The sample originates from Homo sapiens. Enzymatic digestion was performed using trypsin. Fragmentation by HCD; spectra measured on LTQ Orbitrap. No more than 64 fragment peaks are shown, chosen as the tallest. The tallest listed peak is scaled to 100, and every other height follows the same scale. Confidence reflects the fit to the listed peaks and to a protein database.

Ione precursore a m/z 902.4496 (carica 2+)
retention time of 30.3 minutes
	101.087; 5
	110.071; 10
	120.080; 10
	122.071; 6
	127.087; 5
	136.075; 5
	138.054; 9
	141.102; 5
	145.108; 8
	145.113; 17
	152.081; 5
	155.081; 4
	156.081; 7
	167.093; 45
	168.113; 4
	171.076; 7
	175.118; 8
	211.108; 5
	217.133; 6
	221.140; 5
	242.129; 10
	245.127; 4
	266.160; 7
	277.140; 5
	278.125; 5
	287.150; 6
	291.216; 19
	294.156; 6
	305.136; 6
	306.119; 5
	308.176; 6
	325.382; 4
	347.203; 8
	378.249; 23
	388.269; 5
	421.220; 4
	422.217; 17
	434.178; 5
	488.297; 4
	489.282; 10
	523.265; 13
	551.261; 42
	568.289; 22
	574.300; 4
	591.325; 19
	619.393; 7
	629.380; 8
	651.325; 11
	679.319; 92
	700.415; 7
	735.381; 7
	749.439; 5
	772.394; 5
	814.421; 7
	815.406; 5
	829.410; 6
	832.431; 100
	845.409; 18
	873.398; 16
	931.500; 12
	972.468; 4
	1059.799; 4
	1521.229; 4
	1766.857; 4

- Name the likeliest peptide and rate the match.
  (itraq4)-YNEQH(cam)VPGSPFTAR (prob. 90%)

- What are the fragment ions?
  110.071 is immonium H; 120.080 is immonium F; 127.087 is internal PG-CO; 136.075 is immonium Y; 155.081 is internal PG; 175.118 is y1+; 217.133 is internal PF-CO; 245.127 is internal PF; 266.160 is internal H(cam)V-CO; 294.156 is internal H(cam)V; 308.176 is b1+; 347.203 is y3+; 422.217 is b2+; 523.265 is a3+; 551.261 is b3+; 574.300 is y5-NH3+; 591.325 is y5+; 651.325 is a4+; 679.319 is b4+; 735.381 is y7+; 814.421 is y8-H2O+; 832.431 is y8+; 845.409 is a5+; 873.398 is b5+; 931.500 is y9+; 972.468 is b6+

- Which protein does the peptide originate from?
  Filamin-A (FLNA, P21333), residues 1938 to 1951.

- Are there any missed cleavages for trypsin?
  No missed sites.

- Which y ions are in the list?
  y1, y3, y5, y7, y8 and y9.